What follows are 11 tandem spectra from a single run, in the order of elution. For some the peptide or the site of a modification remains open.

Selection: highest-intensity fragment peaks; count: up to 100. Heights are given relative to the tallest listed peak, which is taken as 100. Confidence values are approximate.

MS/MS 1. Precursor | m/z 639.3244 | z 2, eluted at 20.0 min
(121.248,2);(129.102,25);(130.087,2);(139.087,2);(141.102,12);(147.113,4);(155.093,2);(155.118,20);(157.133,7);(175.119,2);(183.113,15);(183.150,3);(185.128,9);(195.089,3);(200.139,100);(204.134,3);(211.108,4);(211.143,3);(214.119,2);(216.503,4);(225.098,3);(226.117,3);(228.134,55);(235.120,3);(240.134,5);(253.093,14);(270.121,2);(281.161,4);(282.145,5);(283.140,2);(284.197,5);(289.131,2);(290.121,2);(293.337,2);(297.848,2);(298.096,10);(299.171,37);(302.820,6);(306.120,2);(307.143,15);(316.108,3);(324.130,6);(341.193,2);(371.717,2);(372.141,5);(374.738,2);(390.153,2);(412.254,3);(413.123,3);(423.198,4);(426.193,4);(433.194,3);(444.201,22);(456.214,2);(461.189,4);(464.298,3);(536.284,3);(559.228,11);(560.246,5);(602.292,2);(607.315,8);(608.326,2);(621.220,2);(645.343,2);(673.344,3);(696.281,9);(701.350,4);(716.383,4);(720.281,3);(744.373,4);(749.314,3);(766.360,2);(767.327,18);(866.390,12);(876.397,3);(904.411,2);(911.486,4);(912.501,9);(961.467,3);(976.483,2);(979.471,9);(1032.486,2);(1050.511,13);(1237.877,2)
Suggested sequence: NIALVAHDHC(cam)K - very high
Elemental formula: C54H88N18O16S
Matched intensity: 70%
Taxon: Proteus mirabilis
Observed mass: 1276.634 Da
Ions assigned:
- a2, 200.139
- b2, 228.134
- b3, 299.171
- y1-H2O, 129.102
- y3, 444.201
- y6, 767.327
- y2, 307.143
- HD internal, 253.093
- y9, 1050.511
- y7, 866.390
- y4, 559.228
- HC(cam) internal, 298.096
- y5, 696.281
- y8, 979.471
- IA internal, 185.128
- IA-CO internal, 157.133
- AHD internal, 324.130
- b3-NH3, 282.145
- ALV internal, 284.197
- AHDH internal, 461.189
- y3-H2O, 426.193
- VAHD internal, 423.198
- b2-NH3, 211.108
- y1, 147.113
- b3-H2O, 281.161
- HD-CO internal, 225.098
- y6-H2O, 749.314
- b4, 412.254
- y8-H2O, 961.467
- DHC(cam) internal, 413.123
- HDH internal, 390.153
- y2-H2O, 289.131
- y1-NH3, 130.087

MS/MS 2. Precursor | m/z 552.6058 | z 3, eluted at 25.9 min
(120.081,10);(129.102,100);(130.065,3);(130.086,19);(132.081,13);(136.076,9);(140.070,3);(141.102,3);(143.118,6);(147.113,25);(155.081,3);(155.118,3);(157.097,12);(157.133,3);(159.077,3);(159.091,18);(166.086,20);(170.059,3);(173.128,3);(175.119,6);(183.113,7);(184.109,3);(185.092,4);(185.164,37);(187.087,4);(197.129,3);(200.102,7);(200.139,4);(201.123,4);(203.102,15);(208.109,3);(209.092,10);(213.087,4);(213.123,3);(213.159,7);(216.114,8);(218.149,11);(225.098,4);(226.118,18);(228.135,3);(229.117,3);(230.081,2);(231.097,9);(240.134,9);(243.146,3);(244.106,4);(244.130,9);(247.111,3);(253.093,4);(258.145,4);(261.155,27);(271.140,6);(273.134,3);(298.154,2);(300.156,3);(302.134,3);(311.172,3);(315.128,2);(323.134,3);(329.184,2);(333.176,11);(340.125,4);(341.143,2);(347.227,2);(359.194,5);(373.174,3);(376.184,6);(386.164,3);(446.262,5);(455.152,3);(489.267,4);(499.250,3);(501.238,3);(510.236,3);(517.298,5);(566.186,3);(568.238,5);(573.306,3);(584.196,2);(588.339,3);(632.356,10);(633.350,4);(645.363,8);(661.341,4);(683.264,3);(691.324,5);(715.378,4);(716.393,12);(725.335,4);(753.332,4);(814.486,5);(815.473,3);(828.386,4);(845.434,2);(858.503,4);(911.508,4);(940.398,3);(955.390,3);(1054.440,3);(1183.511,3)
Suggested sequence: IVGWKEDHSDIDNK - very high
Elemental formula: C72H110N20O25
Matched intensity: 40%
Taxon: Proteus mirabilis
Observed mass: 1654.796 Da
Ions assigned:
- y1-H2O, 129.102
- a2, 185.164
- y2, 261.155
- y1, 147.113
- y1-NH3, 130.086
- imm. W, 159.091
- y2-NH3, 244.130
- b2, 213.159
- y3, 376.184
- y6, 691.324
- y7, 828.386
- DHS internal, 340.125
- y4, 489.267
- y2-H2O, 243.146
- y10-NH3, 1183.511
- DHSD internal, 455.152
- KED internal, 373.174
- y9-H2O, 1054.440
Apparently also in the isolation window: GVTEAGAAIDAK (2+, m/z 551.79): b2 157.097, y2 218.149, b3 258.145, y3 333.176, y4 446.262, y5 517.298, y8 716.393, y9 845.434

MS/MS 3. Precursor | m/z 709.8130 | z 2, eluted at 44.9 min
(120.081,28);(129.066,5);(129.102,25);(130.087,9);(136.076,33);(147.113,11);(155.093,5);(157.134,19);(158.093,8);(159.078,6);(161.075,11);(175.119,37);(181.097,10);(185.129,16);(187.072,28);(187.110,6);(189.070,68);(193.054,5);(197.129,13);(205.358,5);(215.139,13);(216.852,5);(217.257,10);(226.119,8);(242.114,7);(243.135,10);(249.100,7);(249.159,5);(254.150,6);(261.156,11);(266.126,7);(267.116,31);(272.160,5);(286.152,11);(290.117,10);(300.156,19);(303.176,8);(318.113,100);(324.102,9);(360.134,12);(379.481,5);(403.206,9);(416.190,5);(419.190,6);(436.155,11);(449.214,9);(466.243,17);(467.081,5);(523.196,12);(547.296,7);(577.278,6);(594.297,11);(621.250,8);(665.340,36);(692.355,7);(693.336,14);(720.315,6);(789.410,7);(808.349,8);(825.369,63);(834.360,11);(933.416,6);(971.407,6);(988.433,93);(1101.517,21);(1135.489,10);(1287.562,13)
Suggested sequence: MGEIYC(cam)AQYQR - very high
Elemental formula: C60H91N17O19S2
Matched intensity: 63%
Taxon: Proteus mirabilis
Observed mass: 1417.611 Da
Ions assigned:
- b3, 318.113
- y7, 988.433
- b2, 189.070
- y6, 825.369
- y1, 175.119
- y5, 665.340
- imm. Y, 136.076
- GE internal, 187.072
- y8, 1101.517
- GEI internal, 300.156
- y3, 466.243
- EI-CO internal, 215.139
- C(cam)AQ internal, 360.134
- YC(cam)AQ internal, 523.196
- y4, 594.297
- a2, 161.075
- y2-NH3, 286.152
- EI internal, 243.135
- a3, 290.117
- y3-NH3, 449.214
- YC(cam) internal, 324.102
- y2, 303.176
- y1-NH3, 158.093
- y6-NH3, 808.349
- y4-NH3, 577.278
- y7-NH3, 971.407
- GE-CO internal, 159.078

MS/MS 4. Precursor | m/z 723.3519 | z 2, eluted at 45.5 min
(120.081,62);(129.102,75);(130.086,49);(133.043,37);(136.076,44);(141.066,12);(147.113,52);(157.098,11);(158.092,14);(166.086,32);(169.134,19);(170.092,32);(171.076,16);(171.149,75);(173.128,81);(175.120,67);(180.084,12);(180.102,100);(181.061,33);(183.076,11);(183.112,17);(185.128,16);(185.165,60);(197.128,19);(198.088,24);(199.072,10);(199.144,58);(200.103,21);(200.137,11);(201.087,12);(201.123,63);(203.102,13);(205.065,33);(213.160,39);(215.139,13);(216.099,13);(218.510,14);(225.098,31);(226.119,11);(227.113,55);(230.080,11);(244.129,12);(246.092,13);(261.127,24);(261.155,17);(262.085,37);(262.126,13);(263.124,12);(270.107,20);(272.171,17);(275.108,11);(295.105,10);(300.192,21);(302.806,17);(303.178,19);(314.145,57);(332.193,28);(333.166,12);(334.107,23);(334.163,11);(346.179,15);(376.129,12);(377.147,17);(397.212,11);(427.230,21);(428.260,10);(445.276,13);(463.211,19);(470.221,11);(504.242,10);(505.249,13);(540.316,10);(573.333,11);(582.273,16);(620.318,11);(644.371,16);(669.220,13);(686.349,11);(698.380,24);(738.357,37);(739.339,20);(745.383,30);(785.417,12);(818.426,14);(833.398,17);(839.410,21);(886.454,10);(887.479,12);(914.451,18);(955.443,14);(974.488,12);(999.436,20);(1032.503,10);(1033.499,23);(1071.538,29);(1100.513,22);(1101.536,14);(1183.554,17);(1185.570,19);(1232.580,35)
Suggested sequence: VVM(ox)GESEGTLISHA - high
Elemental formula: C60H100N16O23S
Matched intensity: 15%
Taxon: Proteus mirabilis
Observed mass: 1444.689 Da
Ions assigned:
- a2, 171.149
- b2, 199.144
- y3, 314.145
- y2, 227.113
- y7, 698.380
- y11, 1100.513
- y4, 427.230
- y9, 914.451
- y12-CH4SO, 1183.554
- b3, 346.179
- y5, 540.316
Apparently also in the isolation window: VLC(cam)NATVEEGVPR (2+, m/z 722.37): y1 175.120, b2 213.160, y2 272.171, y4 428.260, y6 686.349, y7 785.417, y10 1071.538

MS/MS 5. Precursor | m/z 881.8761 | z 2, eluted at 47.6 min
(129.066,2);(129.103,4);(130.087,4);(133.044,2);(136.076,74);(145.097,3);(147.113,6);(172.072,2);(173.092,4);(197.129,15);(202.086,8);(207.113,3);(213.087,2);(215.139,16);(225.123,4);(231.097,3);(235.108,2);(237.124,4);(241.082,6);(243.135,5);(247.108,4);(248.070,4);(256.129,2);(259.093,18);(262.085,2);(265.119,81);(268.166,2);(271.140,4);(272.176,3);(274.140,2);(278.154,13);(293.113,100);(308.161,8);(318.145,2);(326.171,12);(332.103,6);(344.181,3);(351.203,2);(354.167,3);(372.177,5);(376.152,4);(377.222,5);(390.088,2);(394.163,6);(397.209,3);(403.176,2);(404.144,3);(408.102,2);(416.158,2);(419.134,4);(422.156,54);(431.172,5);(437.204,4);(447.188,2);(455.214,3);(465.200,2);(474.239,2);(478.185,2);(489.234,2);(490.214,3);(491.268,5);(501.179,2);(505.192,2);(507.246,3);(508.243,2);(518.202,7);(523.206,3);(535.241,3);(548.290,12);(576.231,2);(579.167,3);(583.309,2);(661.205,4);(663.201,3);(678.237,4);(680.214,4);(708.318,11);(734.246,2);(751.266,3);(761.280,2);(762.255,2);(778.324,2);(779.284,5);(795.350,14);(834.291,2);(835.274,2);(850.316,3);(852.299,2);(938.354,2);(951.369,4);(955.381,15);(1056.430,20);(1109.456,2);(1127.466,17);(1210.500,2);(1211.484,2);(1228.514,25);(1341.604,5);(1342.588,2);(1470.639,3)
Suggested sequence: YEEITATC(cam)SC(cam)GNVMK - very high
Elemental formula: C71H115N19O27S3
Matched intensity: 82%
Taxon: Proteus mirabilis
Observed mass: 1761.738 Da
Ions assigned:
- b2, 293.113
- a2, 265.119
- imm. Y, 136.076
- b3, 422.156
- y11, 1228.514
- y9, 1056.430
- EE internal, 259.093
- y10, 1127.466
- IT internal, 215.139
- IT-H2O internal, 197.129
- y8, 955.381
- y7, 795.350
- y2, 278.154
- y5, 548.290
- EIT-H2O internal, 326.171
- y6, 708.318
- y1, 147.113
- C(cam)GN internal, 332.103
- EE-H2O internal, 241.082
- a3, 394.163
- C(cam)GNV internal, 431.172
- y4, 491.268
- y3, 377.222
- EI internal, 243.135
- EEI internal, 372.177
- y12, 1341.604
- GNV internal, 271.140
- y1-NH3, 130.087
- y1-H2O, 129.103
- SC(cam)GN internal, 419.134
- TA internal, 173.092
- EI-H2O internal, 225.123
- C(cam)S internal, 248.070
- EIT internal, 344.181
- a4, 507.246
- b3-H2O, 404.144
- EEI-H2O internal, 354.167
- y13, 1470.639
- b4, 535.241
- EE-CO internal, 231.097
- TA-CO internal, 145.097
- TAT internal, 274.140
- y11-NH3, 1211.484
- y8-NH3, 938.354
- TC(cam) internal, 262.085
- imm. C(cam), 133.044
- C(cam)SC(cam) internal, 408.102
- y11-H2O, 1210.500
- y7-NH3, 778.324
- y4-NH3, 474.239
- y10-H2O, 1109.456
- C(cam)SC(cam)-H2O internal, 390.088
- GN internal, 172.072
- TAT-H2O internal, 256.129

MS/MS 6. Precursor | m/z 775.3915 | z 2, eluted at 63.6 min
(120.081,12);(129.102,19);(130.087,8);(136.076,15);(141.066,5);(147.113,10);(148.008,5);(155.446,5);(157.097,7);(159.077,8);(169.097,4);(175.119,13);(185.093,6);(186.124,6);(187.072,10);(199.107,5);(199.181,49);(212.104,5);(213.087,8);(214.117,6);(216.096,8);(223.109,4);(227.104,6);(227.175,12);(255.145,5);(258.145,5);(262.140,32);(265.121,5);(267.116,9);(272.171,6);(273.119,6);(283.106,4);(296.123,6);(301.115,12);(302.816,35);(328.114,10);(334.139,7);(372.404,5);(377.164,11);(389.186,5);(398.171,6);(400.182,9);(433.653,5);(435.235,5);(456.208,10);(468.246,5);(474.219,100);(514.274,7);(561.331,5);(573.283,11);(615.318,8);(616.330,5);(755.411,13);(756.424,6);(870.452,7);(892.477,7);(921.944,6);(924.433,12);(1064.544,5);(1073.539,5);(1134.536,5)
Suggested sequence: IIGENVSYTVPDDK - very high
Elemental formula: C68H108N16O25
Matched intensity: 58%
Taxon: Proteus mirabilis
Observed mass: 1548.768 Da
Ions assigned:
- y4, 474.219
- a2, 199.181
- y2, 262.140
- y1-H2O, 129.102
- imm. Y, 136.076
- GEN internal, 301.115
- y8, 924.433
- b2, 227.175
- y3, 377.164
- y5, 573.283
- y4-H2O, 456.208
- y1, 147.113
- PDD internal, 328.114
- GE internal, 187.072
- GENV internal, 400.182
- y1-NH3, 130.087
- GE-CO internal, 159.077
- PD internal, 213.087
- NV-CO internal, 186.124
- NV internal, 214.117
- PD-CO internal, 185.093
- YT internal, 265.121
- GEN-H2O internal, 283.106

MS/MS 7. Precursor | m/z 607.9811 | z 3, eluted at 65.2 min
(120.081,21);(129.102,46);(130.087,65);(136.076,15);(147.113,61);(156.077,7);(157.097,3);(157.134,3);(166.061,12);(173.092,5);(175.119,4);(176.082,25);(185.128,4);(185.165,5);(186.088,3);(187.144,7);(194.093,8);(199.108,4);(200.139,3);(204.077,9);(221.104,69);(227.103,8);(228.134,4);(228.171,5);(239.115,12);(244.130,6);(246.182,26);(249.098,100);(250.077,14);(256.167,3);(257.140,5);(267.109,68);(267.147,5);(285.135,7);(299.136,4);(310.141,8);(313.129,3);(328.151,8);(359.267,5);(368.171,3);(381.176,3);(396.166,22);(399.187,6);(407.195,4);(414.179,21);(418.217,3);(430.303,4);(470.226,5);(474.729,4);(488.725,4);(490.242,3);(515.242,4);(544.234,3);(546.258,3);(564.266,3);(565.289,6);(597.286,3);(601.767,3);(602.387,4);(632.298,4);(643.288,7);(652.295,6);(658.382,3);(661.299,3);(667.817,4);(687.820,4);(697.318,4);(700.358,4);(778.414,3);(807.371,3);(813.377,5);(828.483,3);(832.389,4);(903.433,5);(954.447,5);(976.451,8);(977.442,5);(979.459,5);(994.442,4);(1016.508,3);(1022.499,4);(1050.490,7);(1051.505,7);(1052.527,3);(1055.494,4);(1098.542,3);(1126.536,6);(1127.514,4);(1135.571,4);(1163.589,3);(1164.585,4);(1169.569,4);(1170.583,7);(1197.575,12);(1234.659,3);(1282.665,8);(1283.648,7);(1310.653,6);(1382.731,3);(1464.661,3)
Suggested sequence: EHFFNRYPETAALVK - very high
Elemental formula: C85H124N22O23
Matched intensity: 62%
Taxon: Proteus mirabilis
Observed mass: 1820.921 Da
Ions assigned:
- b2-H2O, 249.098
- b2, 267.109
- y1-NH3, 130.087
- y1, 147.113
- y1-H2O, 129.102
- y2, 246.182
- b3-H2O, 396.166
- imm. F, 120.081
- b3, 414.179
- imm. Y, 136.076
- a2, 239.115
- PET internal, 328.151
- PE internal, 227.103
- PET-H2O internal, 310.141
- b7-H2O, 976.451
- HF internal, 285.135
- FFNR internal, 565.289
- TAA internal, 244.130
- PETA internal, 399.187
- b10-H2O++, 652.295
- PETAA internal, 470.226
- y3, 359.267
- TA internal, 173.092
- y2-H2O, 228.171
- HF-CO internal, 257.140
- b6-H2O, 813.377
- b7-H2O++, 488.725
- y4, 430.303
- b11-H2O++, 687.820
- PE-CO internal, 199.108
- y6, 602.387
- AL internal, 185.128
- b6-H2O++, 407.195
- b8++, 546.258
- b9-H2O++, 601.767
- b10++, 661.299
- AL-CO internal, 157.134
- FNR internal, 418.217
- AAL internal, 256.167
- y13++, 778.414
- y8, 828.483

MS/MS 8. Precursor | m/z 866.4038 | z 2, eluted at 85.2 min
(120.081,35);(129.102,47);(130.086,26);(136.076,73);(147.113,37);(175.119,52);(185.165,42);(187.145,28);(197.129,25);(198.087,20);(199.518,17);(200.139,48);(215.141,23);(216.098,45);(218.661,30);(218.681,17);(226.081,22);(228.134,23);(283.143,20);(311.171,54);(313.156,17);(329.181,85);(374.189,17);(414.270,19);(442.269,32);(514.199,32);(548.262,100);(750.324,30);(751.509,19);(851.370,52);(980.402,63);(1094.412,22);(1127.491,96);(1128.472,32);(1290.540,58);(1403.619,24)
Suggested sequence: LTNLYFETSDNQMR - very high
Elemental formula: C74H114N20O26S
Matched intensity: 71%
Taxon: Proteus mirabilis
Observed mass: 1730.793 Da
Ions assigned:
- y4, 548.262
- y9, 1127.491
- b3, 329.181
- imm. Y, 136.076
- y8, 980.402
- y10, 1290.540
- b3-H2O, 311.171
- y1, 175.119
- y7, 851.370
- NL-CO internal, 200.139
- TN internal, 216.098
- imm. F, 120.081
- b4, 442.269
- y6, 750.324
- a2, 187.145
- b2-H2O, 197.129
- y11, 1403.619
- b2, 215.141
- NL internal, 228.134
- TN-H2O internal, 198.087
- a4, 414.270

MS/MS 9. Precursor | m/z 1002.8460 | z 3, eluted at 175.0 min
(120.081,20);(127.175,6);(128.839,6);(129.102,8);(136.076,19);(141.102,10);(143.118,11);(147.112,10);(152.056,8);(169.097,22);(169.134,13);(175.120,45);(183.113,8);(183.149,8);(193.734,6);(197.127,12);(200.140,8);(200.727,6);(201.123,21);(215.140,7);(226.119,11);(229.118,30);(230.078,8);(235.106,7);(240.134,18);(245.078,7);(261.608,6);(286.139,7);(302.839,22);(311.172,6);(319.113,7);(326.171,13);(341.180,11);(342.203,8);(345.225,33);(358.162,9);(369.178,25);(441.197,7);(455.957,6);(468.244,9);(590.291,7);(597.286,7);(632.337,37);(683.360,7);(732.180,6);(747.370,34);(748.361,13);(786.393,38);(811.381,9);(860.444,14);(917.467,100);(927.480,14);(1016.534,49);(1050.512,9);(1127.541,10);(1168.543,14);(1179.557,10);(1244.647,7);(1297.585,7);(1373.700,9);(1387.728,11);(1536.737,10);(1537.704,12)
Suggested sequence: IDLPAAEPERVAEEIEDIVGIDATDAVR - high
Elemental formula: C129H212N34O48
Matched intensity: 53%
Taxon: Proteus mirabilis
Observed mass: 3005.516 Da
Ions assigned:
- y9, 917.467
- y10, 1016.534
- y1, 175.120
- y6, 632.337
- y7, 747.370
- y3, 345.225
- b2, 229.118
- PAAE internal, 369.178
- PA internal, 169.097
- a2, 201.123
- PAA internal, 240.134
- y8, 860.444
- DLP internal, 326.171
- PA-CO internal, 141.102
- IED internal, 358.162
- y13, 1373.700
- b3, 342.203
- y12, 1244.647
- ED internal, 245.078
- GID internal, 286.139

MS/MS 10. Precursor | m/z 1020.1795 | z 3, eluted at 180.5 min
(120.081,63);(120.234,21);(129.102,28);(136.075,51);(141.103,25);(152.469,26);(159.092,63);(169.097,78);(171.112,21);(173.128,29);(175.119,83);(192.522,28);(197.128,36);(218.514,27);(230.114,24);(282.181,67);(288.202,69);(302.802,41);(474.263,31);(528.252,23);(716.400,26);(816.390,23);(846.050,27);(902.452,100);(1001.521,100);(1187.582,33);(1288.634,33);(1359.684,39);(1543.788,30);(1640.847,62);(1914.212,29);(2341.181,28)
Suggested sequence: ASC(cam)SLNVDTATANIPALATWVGEELGELR - high
Elemental formula: C131H212N36O46S
Matched intensity: 63%
Taxon: Proteus mirabilis
Observed mass: 3057.517 Da
Ions assigned:
- y9, 1001.521
- y8, 902.452
- y1, 175.119
- PA internal, 169.097
- y2, 288.202
- IPA internal, 282.181
- imm. W, 159.092
- y15, 1640.847
- y12, 1359.684
- y11, 1288.634
- y10, 1187.582
- y4, 474.263
- y14, 1543.788
- y6, 716.400
- PA-CO internal, 141.103
- LG internal, 171.112

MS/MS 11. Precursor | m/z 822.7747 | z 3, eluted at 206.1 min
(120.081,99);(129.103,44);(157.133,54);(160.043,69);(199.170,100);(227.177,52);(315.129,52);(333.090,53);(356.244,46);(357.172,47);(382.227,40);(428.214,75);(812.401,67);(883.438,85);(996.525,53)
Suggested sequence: IADQLIVGGGIANTFIAAEGHSVGR - low
Observed mass: 2465.302 Da
Ions assigned:
- imm. F, 120.081
- y9, 883.438
- b4, 428.214
- y8, 812.401
- a2, 157.133
- y10, 996.525
- ADQ internal, 315.129
- LI internal, 227.177

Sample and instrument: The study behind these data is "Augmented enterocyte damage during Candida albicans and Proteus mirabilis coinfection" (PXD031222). Organisms in this study: Candida albicans and Proteus mirabilis HI4320. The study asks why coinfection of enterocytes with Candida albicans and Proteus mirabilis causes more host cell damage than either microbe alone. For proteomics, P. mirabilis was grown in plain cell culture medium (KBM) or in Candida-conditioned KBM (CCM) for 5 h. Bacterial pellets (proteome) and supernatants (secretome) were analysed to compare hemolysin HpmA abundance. Peptides were generated by digestion with trypsin. Data were collected on Q Exactive HF.